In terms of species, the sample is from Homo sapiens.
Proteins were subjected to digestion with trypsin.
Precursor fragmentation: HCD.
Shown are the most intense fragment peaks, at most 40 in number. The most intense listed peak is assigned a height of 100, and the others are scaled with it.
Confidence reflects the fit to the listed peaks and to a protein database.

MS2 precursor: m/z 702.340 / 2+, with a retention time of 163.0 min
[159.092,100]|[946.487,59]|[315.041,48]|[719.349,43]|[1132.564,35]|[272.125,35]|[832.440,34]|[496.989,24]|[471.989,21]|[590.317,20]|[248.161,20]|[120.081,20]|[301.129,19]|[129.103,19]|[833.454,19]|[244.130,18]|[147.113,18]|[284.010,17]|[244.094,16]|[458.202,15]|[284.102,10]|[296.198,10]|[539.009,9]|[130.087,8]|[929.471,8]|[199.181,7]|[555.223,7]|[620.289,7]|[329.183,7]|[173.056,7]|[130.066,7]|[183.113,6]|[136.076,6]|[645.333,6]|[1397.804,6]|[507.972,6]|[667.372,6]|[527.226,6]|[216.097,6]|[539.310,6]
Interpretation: DGVWNLQ[+0.9840]NEVTK
Chance of being right: 90%
PTMs: deamidation on Q7
Chemical formula: C61H94N16O22
Bond coverage: 8 of 11
Precursor neutral mass: 1402.665 Da
Stretches of unproven order: D1-G2, N8-V10
Peak assignments: 147.11 = y1, 248.16 = y2, 590.32 = y5, 719.35 = y6, 832.44 = y7, 946.49 = y8, 1132.56 = y9, 173.06 = b2, 272.13 = b3, 458.20 = b4, 129.10 = y1-H2O, 130.09 = y1-NH3, 555.22 = b5-NH3, 244.13 = a3, 216.10 = internal Q[+0.9840]N-CO, 244.09 = internal Q[+0.9840]N, 301.13 = internal WN, 159.09 = immonium W